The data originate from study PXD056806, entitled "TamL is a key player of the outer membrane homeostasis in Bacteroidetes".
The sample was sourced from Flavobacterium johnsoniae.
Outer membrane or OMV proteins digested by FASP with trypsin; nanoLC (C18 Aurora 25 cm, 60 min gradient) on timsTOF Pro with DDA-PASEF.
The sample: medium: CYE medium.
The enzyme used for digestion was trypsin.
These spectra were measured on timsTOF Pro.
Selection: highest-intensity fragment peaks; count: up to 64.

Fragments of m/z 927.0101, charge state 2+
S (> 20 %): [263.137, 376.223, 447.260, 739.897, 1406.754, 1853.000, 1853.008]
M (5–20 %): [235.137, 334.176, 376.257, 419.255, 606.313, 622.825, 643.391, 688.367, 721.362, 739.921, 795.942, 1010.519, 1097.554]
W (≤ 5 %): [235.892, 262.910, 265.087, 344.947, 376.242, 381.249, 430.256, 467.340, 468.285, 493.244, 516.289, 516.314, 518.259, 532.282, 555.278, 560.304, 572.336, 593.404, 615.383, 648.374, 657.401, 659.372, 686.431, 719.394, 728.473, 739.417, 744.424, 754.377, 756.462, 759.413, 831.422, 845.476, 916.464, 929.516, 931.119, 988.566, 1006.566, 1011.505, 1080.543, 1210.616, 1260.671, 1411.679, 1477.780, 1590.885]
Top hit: YVIAPVISYQIDDKTK [99%]
Modifications: none
Molecular formula: C86H137N19O26
Backbone bonds with an ion: 11 of 15
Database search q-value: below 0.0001
Order taken from the database: P5-V6, K14-K16
Peak labels:
376.257 y3
606.313 y5
719.394 y6
1010.519 y8
1097.554 y9
1210.616 y10
1406.754 y12
1590.885 y14
795.942 y14++
845.476 y15++
263.137 b2
376.223 b3
447.260 b4
643.391 b6
756.462 b7
1006.566 b9
1477.780 b13
988.566 b9-H2O
728.473 a7
1853.008 prec
381.249 internal-VIAP
688.367 internal-PVISYQ